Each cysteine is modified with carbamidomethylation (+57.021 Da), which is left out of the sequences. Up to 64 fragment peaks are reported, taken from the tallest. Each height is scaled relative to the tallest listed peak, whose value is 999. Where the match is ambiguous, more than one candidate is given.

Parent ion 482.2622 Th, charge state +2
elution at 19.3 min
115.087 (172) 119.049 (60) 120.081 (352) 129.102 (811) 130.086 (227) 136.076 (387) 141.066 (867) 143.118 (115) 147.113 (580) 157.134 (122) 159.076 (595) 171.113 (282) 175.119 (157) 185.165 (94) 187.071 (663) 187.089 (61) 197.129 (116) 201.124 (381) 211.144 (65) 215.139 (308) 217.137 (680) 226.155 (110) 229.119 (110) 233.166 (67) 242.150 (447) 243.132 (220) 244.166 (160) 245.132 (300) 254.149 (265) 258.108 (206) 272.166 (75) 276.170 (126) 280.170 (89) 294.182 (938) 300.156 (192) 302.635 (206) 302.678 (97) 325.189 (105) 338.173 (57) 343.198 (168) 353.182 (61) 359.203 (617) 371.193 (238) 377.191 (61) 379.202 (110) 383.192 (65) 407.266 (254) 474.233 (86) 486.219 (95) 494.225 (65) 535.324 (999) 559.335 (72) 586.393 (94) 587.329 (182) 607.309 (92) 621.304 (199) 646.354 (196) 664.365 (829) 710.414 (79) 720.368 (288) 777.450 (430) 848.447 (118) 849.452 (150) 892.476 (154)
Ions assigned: y1+ +K (147.11), y2+ +F (294.18), y3+ +I (407.27), y5+ +GA (535.32), y6+ +E (664.37), y7+ +L (777.45), y8+ +D (892.48), b2+ +AD (187.07), b3+ +L (300.16), b5+ +EG (486.22), y1-H2O+ (129.10), y1-NH3+ (130.09), y2-H2O+ (276.17), y6-H2O+ (646.35), a2+ (159.08), internal GAI (242.15), internal EGA (258.11), internal LEGA (371.19), imm F (120.08)
Leading candidate: ADLEGAIFK
Conf.: confident, 99%
Modified residues: none | Calculated mass: 962.5073 Da | Precursor error: +2.6 ppm | Bond coverage: 8 of 8 | Taxon: Brachypodium distachyon | Residues the ladder does not order: none

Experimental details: Organism of origin: Brachypodium distachyon. Conditions of this sample: material: leaf; health: healthy; extract: co-immunoprecipitation eluate, in-gel trypsin digest. Protein digestion was performed with trypsin. How were the spectra acquired? On Q Exactive HF, using HCD.